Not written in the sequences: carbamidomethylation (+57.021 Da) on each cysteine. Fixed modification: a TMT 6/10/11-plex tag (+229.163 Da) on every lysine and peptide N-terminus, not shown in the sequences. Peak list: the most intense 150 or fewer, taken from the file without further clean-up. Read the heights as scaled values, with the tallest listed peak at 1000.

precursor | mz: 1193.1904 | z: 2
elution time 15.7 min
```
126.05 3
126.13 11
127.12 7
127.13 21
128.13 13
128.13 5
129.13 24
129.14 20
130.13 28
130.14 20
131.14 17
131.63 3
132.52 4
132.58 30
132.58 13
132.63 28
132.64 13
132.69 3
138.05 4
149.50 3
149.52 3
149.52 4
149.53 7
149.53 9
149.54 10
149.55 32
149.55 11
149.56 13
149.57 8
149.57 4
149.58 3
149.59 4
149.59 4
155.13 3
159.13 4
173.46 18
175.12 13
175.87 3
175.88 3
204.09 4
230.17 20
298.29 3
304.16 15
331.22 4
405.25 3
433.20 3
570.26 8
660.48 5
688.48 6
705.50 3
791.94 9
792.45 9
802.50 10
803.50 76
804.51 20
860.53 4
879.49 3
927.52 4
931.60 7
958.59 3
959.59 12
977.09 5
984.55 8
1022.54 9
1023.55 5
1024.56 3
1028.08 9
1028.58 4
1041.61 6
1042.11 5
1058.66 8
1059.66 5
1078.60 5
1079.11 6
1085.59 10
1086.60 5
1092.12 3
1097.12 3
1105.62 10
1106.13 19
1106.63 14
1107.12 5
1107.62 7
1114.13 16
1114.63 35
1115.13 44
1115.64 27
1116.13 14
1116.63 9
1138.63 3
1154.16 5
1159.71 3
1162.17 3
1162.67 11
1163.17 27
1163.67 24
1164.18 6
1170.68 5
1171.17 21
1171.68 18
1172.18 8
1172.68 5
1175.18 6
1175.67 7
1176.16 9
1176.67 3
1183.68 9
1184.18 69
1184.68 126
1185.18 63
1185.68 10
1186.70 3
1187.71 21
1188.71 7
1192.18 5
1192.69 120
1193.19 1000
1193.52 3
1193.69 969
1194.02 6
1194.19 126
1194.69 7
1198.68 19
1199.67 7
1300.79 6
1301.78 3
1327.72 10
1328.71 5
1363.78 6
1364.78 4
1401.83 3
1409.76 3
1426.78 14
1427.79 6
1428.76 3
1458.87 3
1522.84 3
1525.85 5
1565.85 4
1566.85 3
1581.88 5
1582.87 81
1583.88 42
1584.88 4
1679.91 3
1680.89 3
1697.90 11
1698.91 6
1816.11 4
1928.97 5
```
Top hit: TKDGVVEITGKHEER
Confidence: 99%
Monoisotopic mass: 2384.3632 Da
Precursor mass error: +1.3 ppm
Matched intensity: 80%
Protein match: Heat shock protein beta-1 (HSPB1, P04792)
Residues: 113-127
Order taken from the database: none
Interpreted peaks:
175.12	y1+ +R
304.16	y2+ +E
433.20	y3+ +E
570.26	y4+ +H
927.52	y5+ +K
984.55	y6+ +G
1085.59	y7+ +T
1198.68	y8+ +I
1327.72	y9+ +E
1426.78	y10+ +V
1525.85	y11+ +V
1582.87	y12+ +G
791.94	y12++
1697.90	y13+ +D
1028.08	y14++ +K
331.22	b1+ +T
688.48	b2+ +K
803.50	b3+ +D
860.53	b4+ +G
959.59	b5+ +V
1058.66	b6+ +V
1187.71	b7+ +E
1300.79	b8+ +I
1401.83	b9+ +T
1458.87	b10+ +G
1816.11	b11+ +K
977.09	b12++ +H
1041.61	b13++ +E
1106.13	b14++ +E
1409.76	y10-NH3+
1565.85	y12-NH3+
1679.91	y13-H2O+
1680.89	y13-NH3+
1170.68	b7-NH3+
1097.12	b14-H2O++
660.48	a2+
931.60	a5+
1159.71	a7+
1184.18	precursor-H2O++
1184.68	precursor-NH3++
1193.19	precursor++
230.17	whole tag
126.13	reporter ion
127.12	reporter ion
127.13	reporter ion
128.13	reporter ion
128.13	reporter ion
129.13	reporter ion
129.14	reporter ion
130.13	reporter ion
130.14	reporter ion
131.14	reporter ion
792.45	y12++ iso1
804.51	b3+ iso1
1028.58	y14++ iso1
1042.11	b13++ iso1
1059.66	b6+ iso1
1086.60	y7+ iso1
1106.63	b14++ iso1
1107.12	b14++ iso2
1107.62	b14++ iso3
1185.18	precursor-NH3++ iso1
1185.68	precursor-NH3++ iso2
1188.71	b7+ iso1
1193.69	precursor++ iso1
1194.19	precursor++ iso2
1194.69	precursor++ iso3
1199.67	y8+ iso1
1301.78	b8+ iso1
1328.71	y9+ iso1
1427.79	y10+ iso1
1566.85	y12-NH3+ iso1
1583.88	y12+ iso1
1584.88	y12+ iso2
1698.91	y13+ iso1

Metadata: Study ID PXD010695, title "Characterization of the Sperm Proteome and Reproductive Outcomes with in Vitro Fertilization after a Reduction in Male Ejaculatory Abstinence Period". Sample source (organism): Homo sapiens. Conditions of this sample: material: sperm from semen; clinical group: normal. Protease: trypsin. Tandem mass spectra were obtained on Orbitrap Fusion by means of HCD fragmentation.